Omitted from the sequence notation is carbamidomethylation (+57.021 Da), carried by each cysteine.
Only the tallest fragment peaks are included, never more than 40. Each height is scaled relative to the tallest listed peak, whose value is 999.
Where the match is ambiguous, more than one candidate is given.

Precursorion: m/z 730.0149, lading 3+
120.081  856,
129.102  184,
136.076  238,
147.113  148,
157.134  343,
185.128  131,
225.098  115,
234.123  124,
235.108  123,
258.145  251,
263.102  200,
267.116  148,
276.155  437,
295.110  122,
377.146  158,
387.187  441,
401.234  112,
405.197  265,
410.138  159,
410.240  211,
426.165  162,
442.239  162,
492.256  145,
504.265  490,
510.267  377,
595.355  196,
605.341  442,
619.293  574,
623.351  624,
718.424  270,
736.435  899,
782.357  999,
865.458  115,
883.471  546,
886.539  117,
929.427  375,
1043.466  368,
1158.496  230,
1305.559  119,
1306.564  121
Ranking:
- ALSHTLLM[Oxidation]FDNFYDVEEK [99%]
PTMs: oxidation on M8
Calculated mass: 2187.0194 Da
Error: +1.6 ppm
Share of listed intensity explained: 95%
Bond coverage: 14 of 17
Protein: Aconitate hydratase B (acnB, P36683)
Residues: 118-135
Precursor neutral mass: 2187.023 Da
Order not fixed by the main ion series: A1-L2, S3-T5
Peaks accounted for:
* 147.113 = y1+ +K
* 276.155 = y2+ +E
* 405.197 = y3+ +E
* 504.265 = y4+ +V
* 619.293 = y5+ +D
* 782.357 = y6+ +Y
* 929.427 = y7+ +F
* 1043.466 = y8+ +N
* 1158.496 = y9+ +D
* 1305.559 = y10+ +F
* 185.128 = b2+ +AL
* 510.267 = b5+ +SHT
* 623.351 = b6+ +L
* 736.435 = b7+ +L
* 883.471 = b8+ +M[Oxidation]
* 442.239 = b8++
* 129.102 = y1-H2O+
* 258.145 = y2-H2O+
* 387.187 = y3-H2O+
* 492.256 = b5-H2O+
* 605.341 = b6-H2O+
* 718.424 = b7-H2O+
* 865.458 = b8-H2O+
* 157.134 = a2+
* 595.355 = a6+
* 225.098 = internal-SH
* 235.108 = internal-FD-CO
* 263.102 = internal-FD
* 267.116 = internal-M[Oxidation]F-CO
* 295.110 = internal-M[Oxidation]F
* 377.146 = internal-FDN
* 410.138 = internal-M[Oxidation]FD
* 426.165 = internal-FYD
* 120.081 = immonium F
* 136.076 = immonium Y
* 1306.564 = y10+ iso1

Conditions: Derived from Escherichia coli. Enzyme: trypsin. Mass spectrometer: Q Exactive.